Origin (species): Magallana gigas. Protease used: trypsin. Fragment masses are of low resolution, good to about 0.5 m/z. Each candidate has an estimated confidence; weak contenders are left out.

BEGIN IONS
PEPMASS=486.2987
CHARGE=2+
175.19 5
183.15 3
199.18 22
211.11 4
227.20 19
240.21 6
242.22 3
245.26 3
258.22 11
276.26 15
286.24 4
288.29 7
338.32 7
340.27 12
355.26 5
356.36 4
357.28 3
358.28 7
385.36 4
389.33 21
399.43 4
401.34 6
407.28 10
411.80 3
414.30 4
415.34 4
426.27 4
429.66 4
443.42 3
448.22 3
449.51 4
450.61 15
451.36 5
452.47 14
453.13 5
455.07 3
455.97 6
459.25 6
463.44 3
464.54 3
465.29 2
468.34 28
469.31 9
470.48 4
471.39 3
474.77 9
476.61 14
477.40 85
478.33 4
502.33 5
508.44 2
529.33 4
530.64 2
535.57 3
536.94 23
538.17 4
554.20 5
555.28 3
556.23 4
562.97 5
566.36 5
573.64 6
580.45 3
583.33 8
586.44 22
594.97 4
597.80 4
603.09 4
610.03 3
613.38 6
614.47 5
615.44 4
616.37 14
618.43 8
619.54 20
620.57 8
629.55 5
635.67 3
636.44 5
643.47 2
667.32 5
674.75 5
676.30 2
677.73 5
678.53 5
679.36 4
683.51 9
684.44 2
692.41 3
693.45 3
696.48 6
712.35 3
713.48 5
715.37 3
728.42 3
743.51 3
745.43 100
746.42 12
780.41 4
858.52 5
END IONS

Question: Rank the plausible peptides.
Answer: {"IIENLITR": "99%"}

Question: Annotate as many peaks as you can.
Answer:
175.19 y1
276.26 y2
389.33 y3
502.33 y4
616.37 y5
745.43 y6
858.52 y7
227.20 b2
583.33 b5
696.48 b6
258.22 y2-H2O
728.42 y6-NH3
338.32 b3-H2O
566.36 b5-NH3
199.18 a2
477.40 parent-H2O++
746.42 y6 13C

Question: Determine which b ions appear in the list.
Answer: b2, b5 and b6.

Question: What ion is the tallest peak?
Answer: What appears at m/z 745.43 is y6, namely the last 6 residues (ENLITR), charge 1+.

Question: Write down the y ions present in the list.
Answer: y1, y2, y3, y4, y5, y6 and y7.